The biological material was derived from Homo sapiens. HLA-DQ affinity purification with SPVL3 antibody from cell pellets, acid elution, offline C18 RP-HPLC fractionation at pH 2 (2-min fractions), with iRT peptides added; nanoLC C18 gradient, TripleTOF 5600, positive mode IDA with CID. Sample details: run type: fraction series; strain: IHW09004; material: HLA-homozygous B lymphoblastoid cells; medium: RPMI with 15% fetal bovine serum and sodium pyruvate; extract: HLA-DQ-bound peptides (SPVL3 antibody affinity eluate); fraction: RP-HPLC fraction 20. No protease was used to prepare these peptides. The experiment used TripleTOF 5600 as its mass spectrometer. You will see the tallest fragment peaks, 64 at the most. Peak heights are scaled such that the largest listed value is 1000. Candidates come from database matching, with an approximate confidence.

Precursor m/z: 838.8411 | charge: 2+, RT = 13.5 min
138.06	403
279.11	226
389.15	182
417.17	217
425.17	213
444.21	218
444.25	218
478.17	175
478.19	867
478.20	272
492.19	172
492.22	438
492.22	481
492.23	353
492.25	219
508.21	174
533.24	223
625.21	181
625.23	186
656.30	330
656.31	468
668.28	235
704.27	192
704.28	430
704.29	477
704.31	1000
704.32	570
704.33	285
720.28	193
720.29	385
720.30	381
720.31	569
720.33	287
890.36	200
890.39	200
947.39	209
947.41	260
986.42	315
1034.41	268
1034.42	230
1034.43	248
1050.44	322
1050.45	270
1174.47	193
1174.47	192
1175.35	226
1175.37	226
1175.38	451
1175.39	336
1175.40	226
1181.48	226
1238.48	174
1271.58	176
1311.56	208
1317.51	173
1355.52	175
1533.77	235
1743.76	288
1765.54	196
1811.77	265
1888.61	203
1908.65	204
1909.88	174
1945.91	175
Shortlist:
- EPDPGM[Oxidation]SGWPDGRME	almost certain, 99%
Modifications: oxidation on M6; Chemical formula: C69H101N19O26S2; Error: +4.2 ppm; Matched intensity: 22%; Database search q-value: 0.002; Source protein: Glycophorin-C (GYPC, P04921); Position in protein: 36-50; Protein's organism: Homo sapiens; Precursor neutral mass: 1675.668 Da; Order taken from the database: E1-D3, P10-D11, G12-E15
Peak annotations: 478.17 is int M[Oxidation]SGW; 478.19 is b5-H2O; 492.22 is y4; 625.23 is b6-H2O; 668.28 is y12^2+; 704.31 is y6; 890.39 is y7; 947.41 is y8; 1034.43 is y9; 1181.48 is y10; 1238.48 is y11